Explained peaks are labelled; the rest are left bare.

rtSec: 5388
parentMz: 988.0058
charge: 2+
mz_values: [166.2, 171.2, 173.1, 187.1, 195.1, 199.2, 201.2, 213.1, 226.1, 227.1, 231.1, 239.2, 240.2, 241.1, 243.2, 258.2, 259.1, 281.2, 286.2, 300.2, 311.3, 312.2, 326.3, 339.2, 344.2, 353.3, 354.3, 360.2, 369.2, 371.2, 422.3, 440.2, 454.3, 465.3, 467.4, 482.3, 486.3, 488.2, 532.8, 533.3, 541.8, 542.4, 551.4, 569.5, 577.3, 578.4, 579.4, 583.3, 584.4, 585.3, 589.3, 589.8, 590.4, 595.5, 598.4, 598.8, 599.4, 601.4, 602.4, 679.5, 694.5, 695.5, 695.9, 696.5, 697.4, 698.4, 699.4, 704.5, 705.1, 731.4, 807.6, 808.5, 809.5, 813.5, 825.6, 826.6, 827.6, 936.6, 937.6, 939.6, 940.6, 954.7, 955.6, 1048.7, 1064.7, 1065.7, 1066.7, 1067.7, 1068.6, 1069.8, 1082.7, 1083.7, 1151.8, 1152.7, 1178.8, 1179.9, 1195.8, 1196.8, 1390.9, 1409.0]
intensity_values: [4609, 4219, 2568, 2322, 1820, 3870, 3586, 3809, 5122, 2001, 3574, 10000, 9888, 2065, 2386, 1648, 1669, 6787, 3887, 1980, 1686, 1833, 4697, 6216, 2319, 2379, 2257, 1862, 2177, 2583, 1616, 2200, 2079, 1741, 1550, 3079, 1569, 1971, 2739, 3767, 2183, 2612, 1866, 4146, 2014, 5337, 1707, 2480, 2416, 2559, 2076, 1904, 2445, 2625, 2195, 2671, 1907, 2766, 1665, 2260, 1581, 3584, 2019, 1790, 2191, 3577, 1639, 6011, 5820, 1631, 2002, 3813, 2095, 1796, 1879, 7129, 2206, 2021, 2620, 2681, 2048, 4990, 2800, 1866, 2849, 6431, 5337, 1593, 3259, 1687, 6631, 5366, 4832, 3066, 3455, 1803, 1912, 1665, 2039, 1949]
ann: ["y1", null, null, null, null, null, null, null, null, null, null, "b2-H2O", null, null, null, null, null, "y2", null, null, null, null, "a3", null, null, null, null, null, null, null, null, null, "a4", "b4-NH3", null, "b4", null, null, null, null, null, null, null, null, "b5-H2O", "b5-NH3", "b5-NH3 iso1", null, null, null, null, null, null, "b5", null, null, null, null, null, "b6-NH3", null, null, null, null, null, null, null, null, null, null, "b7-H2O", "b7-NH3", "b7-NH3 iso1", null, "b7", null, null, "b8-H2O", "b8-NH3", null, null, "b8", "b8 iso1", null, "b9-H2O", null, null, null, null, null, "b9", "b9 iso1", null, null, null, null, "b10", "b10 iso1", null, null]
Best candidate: QKPQITEEQLETVVADF, 0.99
Mods: none | Formula: C87H139N21O31 | Precursor mass error: +1.2 ppm | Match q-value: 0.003 | Measured neutral mass: 1973.997 Da | Cleavage: one end was not made by the enzyme | Order not fixed by the main ion series: Q1-Q4, T6-E7, E11-A15

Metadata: enzyme=trypsin. Fragmentation method: HCD. Fragment masses are of low resolution, good to about 0.5 m/z.